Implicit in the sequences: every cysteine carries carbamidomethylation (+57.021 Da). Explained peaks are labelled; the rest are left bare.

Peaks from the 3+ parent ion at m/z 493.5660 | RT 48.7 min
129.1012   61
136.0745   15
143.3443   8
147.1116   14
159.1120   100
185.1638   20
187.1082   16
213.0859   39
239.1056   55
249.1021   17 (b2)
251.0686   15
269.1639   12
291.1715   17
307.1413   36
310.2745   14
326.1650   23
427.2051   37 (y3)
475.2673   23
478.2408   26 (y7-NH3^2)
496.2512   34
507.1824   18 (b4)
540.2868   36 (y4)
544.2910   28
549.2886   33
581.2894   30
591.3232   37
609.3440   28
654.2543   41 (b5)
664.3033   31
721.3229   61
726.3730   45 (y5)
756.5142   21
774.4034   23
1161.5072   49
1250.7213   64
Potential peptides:
1) (pyro)-QHEEFVWLHDR (99%)
Chemical formula: C68H91N19O19 | Precursor mass error: +1.6 ppm | Share of listed intensity explained: 19% | Cleavages seen: 6 of 10 | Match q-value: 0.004 | Protein: Sorting nexin 6, isoform B (Snx6, M9NDI3) | Measured neutral mass: 1477.676 Da | Order taken from the database: Q1-H2, H9-R11

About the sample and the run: Source species: Drosophila melanogaster. Sample details: strain: S2 cells; material: nuclear extract; extract: immunoprecipitation eluate. Protein cleavage by trypsin. The measurements were made on Orbitrap Fusion Lumos.